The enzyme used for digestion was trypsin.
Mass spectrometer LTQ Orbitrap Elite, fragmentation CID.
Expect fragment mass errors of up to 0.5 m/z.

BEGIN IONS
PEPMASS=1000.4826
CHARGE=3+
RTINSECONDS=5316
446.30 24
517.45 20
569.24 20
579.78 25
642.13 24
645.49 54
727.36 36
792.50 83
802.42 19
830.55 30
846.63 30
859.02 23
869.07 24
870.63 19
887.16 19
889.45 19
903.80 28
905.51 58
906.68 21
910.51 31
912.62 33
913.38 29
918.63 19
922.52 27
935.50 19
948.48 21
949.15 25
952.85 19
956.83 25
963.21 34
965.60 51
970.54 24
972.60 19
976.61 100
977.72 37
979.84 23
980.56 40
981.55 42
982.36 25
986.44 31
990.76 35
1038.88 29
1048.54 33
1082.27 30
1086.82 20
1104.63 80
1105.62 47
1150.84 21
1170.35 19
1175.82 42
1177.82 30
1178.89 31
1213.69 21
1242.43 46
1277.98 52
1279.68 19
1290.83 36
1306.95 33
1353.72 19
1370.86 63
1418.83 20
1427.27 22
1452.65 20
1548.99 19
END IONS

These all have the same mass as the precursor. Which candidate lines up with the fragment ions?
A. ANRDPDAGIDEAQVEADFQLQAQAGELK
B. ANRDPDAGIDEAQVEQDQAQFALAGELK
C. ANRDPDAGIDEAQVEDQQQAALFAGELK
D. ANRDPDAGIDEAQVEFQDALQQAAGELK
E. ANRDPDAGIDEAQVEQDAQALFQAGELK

E = ANRDPDAGIDEAQVEQDAQALFQAGELK. b and y ion matches: 12 for A, 15 for B, 13 for C, 11 for D and 20 for E.

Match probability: 99%
Explained peaks:
976.61 → y9
792.50 → y7
1104.63 → y10
1370.86 → b26 2+
905.51 → y8
645.49 → y6
1277.98 → b24 2+
1105.62 → y10 iso1
1242.43 → b23 2+
1175.82 → y11
977.72 → y9 iso1
1290.83 → y12
910.51 → b9
846.63 → b16-H2O 2+
446.30 → y4
1427.27 → b27 2+
948.48 → b18 2+
906.68 → y8 iso1
517.45 → y5
1452.65 → b14
1418.83 → y13
1353.72 → b13